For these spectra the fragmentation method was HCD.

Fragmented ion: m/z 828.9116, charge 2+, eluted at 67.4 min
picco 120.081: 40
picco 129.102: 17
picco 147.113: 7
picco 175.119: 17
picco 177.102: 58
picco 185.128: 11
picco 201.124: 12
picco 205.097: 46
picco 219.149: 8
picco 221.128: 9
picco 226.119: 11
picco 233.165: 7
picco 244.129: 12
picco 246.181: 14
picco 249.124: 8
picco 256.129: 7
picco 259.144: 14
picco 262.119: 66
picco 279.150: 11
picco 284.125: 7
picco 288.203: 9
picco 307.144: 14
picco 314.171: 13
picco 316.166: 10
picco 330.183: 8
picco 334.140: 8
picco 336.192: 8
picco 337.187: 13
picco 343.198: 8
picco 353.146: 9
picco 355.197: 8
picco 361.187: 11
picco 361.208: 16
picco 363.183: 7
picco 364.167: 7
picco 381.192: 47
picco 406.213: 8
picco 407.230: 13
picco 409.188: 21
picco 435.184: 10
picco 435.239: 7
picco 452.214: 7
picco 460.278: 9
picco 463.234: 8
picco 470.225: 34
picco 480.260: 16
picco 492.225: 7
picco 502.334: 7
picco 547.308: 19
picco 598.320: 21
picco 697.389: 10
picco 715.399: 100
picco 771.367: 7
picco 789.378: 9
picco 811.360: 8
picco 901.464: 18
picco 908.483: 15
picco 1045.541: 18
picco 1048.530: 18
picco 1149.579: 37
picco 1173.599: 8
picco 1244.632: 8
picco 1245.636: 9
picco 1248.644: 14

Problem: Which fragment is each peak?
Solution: 246.181: y2, 361.208: y3, 460.278: y4, 547.308: y5, 715.399: y7, 901.464: y9, 1048.530: y10, 1149.579: y11, 1248.644: y12, 205.097: b2, 262.119: b3, 409.188: b4, 343.198: y3-H2O, 697.389: y7-H2O, 177.102: a2, 381.192: a4, 201.124: int. VT, 221.128: int. TF-CO, 244.129: int. DK, 249.124: int. TF, 256.129: int. PAS, 284.125: int. ADP, 334.140: int. FAD, 355.197: int. PASV, 435.184: int. TFAD, 470.225: int. PASVD, 598.320: int. PASVDK, 120.081: imm(F)

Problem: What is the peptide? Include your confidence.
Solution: GFGFVTFADPASVDKV 90%

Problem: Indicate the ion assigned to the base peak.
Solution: Assignment for m/z 715.399: y7, i.e. the last 7 residues (PASVDKV), charge 1+.

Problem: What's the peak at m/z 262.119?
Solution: You are looking at b3 at m/z 262.119, which corresponds to the first 3 residues (GFG), charge 1+.

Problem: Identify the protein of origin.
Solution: RNA-binding protein Musashi homolog 2 (MSI2, Q96DH6), residues 63 to 78.